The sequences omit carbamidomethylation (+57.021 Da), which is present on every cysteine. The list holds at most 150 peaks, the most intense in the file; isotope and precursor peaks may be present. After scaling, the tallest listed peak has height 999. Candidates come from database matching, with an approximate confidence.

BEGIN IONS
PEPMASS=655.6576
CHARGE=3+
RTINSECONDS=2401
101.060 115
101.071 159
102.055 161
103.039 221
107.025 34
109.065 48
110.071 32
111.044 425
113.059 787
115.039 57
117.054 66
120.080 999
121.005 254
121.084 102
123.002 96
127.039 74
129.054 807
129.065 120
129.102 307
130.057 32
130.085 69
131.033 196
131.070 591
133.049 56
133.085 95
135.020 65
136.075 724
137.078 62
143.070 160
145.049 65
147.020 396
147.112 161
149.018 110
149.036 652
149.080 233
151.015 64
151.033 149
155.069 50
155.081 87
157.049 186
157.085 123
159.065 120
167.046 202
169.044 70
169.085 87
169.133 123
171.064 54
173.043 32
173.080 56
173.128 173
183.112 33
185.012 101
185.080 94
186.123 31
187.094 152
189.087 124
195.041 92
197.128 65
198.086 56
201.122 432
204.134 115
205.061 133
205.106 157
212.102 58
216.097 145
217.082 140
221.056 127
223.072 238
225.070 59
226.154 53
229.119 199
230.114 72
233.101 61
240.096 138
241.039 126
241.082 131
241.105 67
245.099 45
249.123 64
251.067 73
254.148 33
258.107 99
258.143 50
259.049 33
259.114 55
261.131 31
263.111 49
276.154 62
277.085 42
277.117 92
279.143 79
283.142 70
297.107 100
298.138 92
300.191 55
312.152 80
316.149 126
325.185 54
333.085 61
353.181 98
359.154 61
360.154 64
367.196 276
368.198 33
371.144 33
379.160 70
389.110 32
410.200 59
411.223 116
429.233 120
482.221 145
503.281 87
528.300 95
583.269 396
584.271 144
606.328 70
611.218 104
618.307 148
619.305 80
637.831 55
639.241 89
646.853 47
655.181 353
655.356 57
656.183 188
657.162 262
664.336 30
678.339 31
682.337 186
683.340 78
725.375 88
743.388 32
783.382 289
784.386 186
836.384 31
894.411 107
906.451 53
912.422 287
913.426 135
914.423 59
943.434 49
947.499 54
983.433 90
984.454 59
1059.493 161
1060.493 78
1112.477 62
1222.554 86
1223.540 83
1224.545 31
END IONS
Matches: {"VESLVSQYFQ(deam)TVTDYGK": "near certain"}
Calculated mass: 1963.9415 Da
Intensity explained: 35%
Protein: Apolipoprotein A-II (APOA2, P02652)
Location: 30-46
Precursor neutral mass: 1963.951 Da
Residues whose order the peaks leave open: V1-E2, S6-Q7
Fragment ions: 101.07 immonium Q, 102.06 immonium E, 120.08 immonium F, 121.08 immonium F isotope, 129.10 y1-H2O, 130.09 y1-NH3, 136.08 immonium Y, 137.08 immonium Y isotope, 147.11 y1, 186.12 y2-H2O, 201.12 a2, 204.13 y2, 229.12 b2, 233.10 y4-NH3^2+, 298.14 b3-H2O, 300.19 internal SLV, 316.15 b3, 367.20 y3, 368.20 y3 isotope, 379.16 internal SQY, 411.22 b4-H2O, 429.23 b4, 482.22 y4, 528.30 b5, 583.27 y5, 584.27 y5 isotope, 682.34 y6, 683.34 y6 isotope, 725.38 b7-H2O, 743.39 b7, 783.38 y7, 784.39 y7 isotope, 894.41 y8-H2O, 906.45 b8, 912.42 y8, 913.43 y8 isotope, 914.42 y8 2nd isotope, 1059.49 y9, 1060.49 y9 isotope, 1222.55 y10

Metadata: organism=Homo sapiens. HDL isolated from plasma, digested; peptides separated by strong cation exchange in salt steps (2–500 mM) followed by reversed-phase LC-MS/MS on a Q Exactive. Sample conditions: material: high density lipoprotein (HDL) particles; clinical group: healthy control; fraction: SCX salt step 500 mM; method: 2D SCX/RP LC-MS/MS, Q Exactive. MS2 fragmentation method: HCD.